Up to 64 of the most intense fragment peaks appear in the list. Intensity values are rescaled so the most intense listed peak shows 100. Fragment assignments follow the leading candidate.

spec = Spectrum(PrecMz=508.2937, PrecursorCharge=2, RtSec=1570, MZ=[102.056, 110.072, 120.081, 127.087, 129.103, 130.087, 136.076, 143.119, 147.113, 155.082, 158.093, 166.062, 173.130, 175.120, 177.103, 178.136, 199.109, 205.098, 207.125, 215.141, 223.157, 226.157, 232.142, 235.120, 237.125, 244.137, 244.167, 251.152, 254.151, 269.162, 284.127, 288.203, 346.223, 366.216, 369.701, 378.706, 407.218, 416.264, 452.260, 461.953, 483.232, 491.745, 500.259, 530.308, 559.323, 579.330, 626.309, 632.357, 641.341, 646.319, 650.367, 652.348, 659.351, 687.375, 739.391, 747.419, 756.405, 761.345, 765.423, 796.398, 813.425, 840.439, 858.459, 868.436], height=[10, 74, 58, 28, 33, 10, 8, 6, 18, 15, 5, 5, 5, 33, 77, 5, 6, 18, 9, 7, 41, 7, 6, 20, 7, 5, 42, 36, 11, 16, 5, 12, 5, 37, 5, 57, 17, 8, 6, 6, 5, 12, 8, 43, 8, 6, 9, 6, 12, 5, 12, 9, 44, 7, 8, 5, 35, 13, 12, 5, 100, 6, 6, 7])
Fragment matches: H immonium at 110.07; a2 at 223.16; b2 at 251.15; y2 at 269.16; b3-H2O at 346.22; y3 at 366.22; b5 at 579.33; b6-H2O at 632.36; b6 at 650.37; y6 at 652.35; b7 at 747.42; y7 at 765.42
Putative peptide: HLINTAPHL
Confidence: highly likely
PTMs: none; Chemical formula: C46H74N14O12; Calculated monoisotopic mass: 1014.5611 Da; Precursor error: +11.6 ppm; Share of listed intensity explained: 22%; Cleavages seen: 5 of 8; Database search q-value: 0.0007; Protein: Glycerol-3-phosphate dehydrogenase, mitochondrial (GUT2, P32191); Protein positions: 144-152; Observed mass: 1014.573 Da; Order taken from the database: H1-L2, N4-T5, H8-L9

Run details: The sample derives from Saccharomyces cerevisiae. Sample conditions: material: mitochondria; genotype: wild type; method: Orbitrap Exploris 480, DDA positive mode. Cleaved with trypsin. The fragments were produced by HCD.